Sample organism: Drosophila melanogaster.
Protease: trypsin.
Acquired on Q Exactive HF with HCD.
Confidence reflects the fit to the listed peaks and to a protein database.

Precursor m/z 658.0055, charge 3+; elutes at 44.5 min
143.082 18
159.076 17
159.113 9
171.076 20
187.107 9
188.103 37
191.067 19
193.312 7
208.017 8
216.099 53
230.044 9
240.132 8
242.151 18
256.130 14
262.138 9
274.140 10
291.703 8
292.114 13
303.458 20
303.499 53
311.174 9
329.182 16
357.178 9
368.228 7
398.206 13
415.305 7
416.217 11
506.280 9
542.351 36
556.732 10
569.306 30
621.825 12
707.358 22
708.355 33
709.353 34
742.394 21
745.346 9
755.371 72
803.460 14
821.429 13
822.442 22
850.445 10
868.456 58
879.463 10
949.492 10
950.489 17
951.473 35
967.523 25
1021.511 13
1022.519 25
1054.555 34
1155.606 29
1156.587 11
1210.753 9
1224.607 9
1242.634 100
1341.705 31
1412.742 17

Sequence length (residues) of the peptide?
It has 20 residues.

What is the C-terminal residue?
Lysine, i.e. K.

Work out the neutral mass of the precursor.
1970.995 Da; that is (m/z − 1.00728) times 3.

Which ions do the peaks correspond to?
{"262.138": "y2+ +DK", "569.306": "y5+ +HGI", "755.371": "y7+ +GE", "868.456": "y8+ +L", "967.523": "y9+ +V", "1054.555": "y10+ +S", "1155.606": "y11+ +T", "1242.634": "y12+ +S", "621.825": "y12++", "1341.705": "y13+ +V", "1412.742": "y14+ +A", "742.394": "y15++ +A", "216.099": "b2+ +NT", "850.445": "y8-H2O+", "950.489": "y9-NH3+", "188.103": "a2+", "143.082": "internal AA", "159.113": "internal SV-CO", "187.107": "internal SV", "242.151": "internal VAA", "256.130": "internal SSV-H2O", "274.140": "internal SSV", "329.182": "internal SVAA"}

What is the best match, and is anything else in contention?
1. NTSSVAAVSTSVLGEHGIDK (99%)

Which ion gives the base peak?
The signal at m/z 1242.634 corresponds to y12+, namely the last 12 residues (STSVLGEHGIDK), charge 1+.

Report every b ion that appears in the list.
b2.